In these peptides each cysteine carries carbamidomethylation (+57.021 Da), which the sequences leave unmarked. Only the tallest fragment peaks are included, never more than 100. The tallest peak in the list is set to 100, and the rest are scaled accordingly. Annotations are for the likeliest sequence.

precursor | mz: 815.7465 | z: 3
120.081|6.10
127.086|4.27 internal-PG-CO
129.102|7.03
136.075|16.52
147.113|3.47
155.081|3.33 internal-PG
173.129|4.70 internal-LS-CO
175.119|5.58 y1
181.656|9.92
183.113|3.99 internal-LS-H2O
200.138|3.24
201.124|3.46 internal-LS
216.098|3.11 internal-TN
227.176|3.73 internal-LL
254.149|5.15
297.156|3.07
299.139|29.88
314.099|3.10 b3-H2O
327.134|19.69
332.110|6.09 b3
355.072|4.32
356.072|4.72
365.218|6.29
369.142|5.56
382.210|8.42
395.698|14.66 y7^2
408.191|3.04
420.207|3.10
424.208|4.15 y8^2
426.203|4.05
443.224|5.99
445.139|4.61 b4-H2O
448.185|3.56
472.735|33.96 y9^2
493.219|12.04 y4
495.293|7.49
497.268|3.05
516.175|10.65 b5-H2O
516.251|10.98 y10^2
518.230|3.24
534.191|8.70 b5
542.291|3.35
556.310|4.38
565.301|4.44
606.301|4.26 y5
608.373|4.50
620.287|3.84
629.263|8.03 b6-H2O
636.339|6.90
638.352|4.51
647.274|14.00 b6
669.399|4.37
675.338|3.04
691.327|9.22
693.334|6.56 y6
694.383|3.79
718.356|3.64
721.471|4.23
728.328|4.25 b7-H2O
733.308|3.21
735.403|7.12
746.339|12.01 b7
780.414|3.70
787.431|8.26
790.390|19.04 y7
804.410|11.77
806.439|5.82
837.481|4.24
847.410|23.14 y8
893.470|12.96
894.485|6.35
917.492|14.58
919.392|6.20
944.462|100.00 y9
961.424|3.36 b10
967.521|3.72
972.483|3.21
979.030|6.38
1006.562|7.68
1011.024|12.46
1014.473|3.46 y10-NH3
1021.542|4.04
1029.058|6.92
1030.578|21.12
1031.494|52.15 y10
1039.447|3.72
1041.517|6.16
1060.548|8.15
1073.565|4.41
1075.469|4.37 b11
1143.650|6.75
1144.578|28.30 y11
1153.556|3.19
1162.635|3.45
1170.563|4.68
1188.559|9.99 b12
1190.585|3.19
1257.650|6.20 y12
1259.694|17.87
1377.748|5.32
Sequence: ESDMALVGGTNLLLSPGPSIACSR
Assignment confidence: 90%
Modified residues: only the fixed ones
Formula: C102H173N29O36S2
Monoisotopic mass: 2444.2039 Da
Bond coverage: 16 of 23
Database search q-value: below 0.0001
Source protein: Phenolphthiocerol/phthiocerol polyketide synthase subunit C (ppsC, P96202)
Taxon: Mycobacterium tuberculosis
Precursor neutral mass: 2444.218 Da
Order not shown by the fragments: E1-D3, M4-A5, G8-T10, A21-S23
Looks chimeric with: YYVSM(ox)NVADKPGVLSAVAAEFAK (3+), giving y1 147.113, b2 327.134, y3 365.218, b3 426.203, y5 565.301, y6 636.339, y7 735.403, y8 806.439, y9 893.470, y10 1006.562, y13 1259.694

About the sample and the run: Organism: Mycobacterium tuberculosis H37Rv. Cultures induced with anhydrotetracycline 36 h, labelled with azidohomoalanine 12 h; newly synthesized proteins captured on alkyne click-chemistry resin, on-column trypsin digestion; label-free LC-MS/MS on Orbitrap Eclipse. Proteolysis: trypsin. Measured on Orbitrap Eclipse.